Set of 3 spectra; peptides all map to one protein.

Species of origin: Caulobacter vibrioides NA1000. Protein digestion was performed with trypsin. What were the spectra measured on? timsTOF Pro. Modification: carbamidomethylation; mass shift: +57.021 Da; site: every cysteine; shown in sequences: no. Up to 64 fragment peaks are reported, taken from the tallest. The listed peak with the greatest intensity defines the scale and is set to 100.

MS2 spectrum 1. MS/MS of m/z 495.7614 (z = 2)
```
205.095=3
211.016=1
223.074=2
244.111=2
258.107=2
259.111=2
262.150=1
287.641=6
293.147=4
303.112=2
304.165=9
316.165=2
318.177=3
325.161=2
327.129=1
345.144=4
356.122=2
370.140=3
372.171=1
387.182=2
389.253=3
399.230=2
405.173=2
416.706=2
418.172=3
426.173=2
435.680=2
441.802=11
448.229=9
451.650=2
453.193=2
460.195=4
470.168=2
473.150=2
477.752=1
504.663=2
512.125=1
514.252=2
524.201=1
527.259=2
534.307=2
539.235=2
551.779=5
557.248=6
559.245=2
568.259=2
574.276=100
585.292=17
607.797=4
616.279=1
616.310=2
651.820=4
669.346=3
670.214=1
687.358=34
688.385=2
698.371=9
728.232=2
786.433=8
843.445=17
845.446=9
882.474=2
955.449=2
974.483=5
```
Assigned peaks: 574.276 = y5 | 287.641 = y5++ | 687.358 = y6 | 786.433 = y7 | 843.445 = y8 | 205.095 = b2 | 304.165 = b3 | 460.195 = y4-NH3 | 557.248 = y5-NH3 | 303.112 = int(NGM)
Leading candidate: FGVLPNGMR
Posterior probability: 99%
Also possible: none

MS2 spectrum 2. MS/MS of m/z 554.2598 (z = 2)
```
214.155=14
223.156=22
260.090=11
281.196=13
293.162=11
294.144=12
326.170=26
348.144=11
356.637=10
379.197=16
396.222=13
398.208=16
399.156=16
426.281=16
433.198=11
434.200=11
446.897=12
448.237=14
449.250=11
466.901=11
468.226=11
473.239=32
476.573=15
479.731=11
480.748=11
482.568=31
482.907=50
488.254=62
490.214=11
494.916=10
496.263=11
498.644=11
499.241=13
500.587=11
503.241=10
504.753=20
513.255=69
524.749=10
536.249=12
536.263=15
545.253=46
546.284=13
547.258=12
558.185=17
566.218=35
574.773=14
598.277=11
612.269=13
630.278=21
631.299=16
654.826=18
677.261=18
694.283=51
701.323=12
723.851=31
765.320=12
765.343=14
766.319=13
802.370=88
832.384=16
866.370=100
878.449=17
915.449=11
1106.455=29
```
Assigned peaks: 566.218 = y4 | 694.283 = y5 | 765.320 = y6 | 866.370 = y7 | 677.261 = y5-NH3 | 701.323 = y6-CH4SO | 802.370 = y7-CH4SO | 915.449 = y8-CH4SO | 326.170 = b3-NH3 | 396.222 = b4-H2O | 214.155 = a2 | 545.253 = parent-H2O++
Leading candidate: QITAQDM(ox)ER
Posterior probability: 99%
Also possible: none

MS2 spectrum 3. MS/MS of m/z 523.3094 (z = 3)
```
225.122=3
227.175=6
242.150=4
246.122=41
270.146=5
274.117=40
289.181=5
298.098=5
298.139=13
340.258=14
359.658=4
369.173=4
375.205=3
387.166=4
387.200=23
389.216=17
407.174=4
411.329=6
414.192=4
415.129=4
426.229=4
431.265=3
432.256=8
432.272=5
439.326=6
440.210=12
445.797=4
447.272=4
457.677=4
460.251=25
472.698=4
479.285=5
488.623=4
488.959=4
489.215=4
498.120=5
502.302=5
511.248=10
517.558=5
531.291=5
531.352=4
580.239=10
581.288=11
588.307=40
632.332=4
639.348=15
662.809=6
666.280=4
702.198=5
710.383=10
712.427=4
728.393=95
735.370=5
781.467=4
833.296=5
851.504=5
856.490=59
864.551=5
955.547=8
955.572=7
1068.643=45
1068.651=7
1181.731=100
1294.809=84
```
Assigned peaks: 431.265 = y5 | 502.302 = y6 | 728.393 = y8 | 856.490 = y9 | 955.547 = y10 | 1068.643 = y11 | 1181.731 = y12 | 1294.809 = y13 | 432.272 = y13+++ | 274.117 = b2 | 387.200 = b3 | 712.427 = b6 | 710.383 = y8-H2O | 246.122 = a2 | 227.175 = int(LL) | 298.139 = int(PEA) | 340.258 = int(LLL) | 439.326 = int(LLLV) | 511.248 = int(PEAAAA)
Leading candidate: SWLLLVKPEAAAAAK
Posterior probability: 99%
Also possible: none

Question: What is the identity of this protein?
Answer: Peptidase, M16 family (CCNA_02721, A0A0H3CCX1).

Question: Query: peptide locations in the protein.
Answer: FGVLPNGMR (77-85), QITAQDMER (615-623), SWLLLVKPEAAAAAK (962-976).

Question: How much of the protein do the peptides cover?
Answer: The peptides cover 33 of the 976 residues, i.e. 3%.